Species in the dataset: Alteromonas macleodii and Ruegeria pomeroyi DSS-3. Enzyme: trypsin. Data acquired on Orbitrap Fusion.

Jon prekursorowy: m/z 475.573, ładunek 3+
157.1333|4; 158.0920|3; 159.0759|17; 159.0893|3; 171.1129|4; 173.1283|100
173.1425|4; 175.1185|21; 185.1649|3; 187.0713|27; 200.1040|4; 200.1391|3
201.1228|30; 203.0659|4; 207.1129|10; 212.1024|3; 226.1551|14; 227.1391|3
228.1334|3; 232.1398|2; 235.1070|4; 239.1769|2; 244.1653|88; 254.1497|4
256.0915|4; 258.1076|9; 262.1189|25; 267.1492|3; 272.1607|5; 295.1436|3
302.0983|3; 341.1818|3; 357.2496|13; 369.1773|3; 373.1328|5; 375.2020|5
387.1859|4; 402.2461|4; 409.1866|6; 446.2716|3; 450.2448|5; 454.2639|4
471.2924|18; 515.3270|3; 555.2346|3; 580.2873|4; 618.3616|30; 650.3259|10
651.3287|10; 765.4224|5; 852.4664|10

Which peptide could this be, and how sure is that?
SIADADSFFNLPK, 0.99

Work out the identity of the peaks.
- 173.1283: a2
- 244.1653: y2
- 618.3616: y5
- 201.1228: b2
- 187.0713: int(AD)
- 262.1189: int(FN)
- 471.2924: y4
- 159.0759: int(AD-CO)
- 226.1551: y2-H2O
- 357.2496: y3
- 207.1129: int(SF-CO)
- 852.4664: y7
- 258.1076: int(ADA)
- 409.1866: int(FFN)
- 272.1607: b3
- 375.2020: int(FNL)
- 765.4224: y6
- 373.1328: int(ADAD)
- 254.1497: b3-H2O
- 235.1070: int(SF)
- 387.1859: b4
- 203.0659: int(DS)
- 454.2639: y4-NH3
- 555.2346: b6-H2O
- 200.1391: int(NL-CO)
- 302.0983: int(DAD)
- 369.1773: b4-H2O
- 267.1492: int(FF-CO)
- 295.1436: int(FF)
- 228.1334: int(NL)
- 227.1391: y2-NH3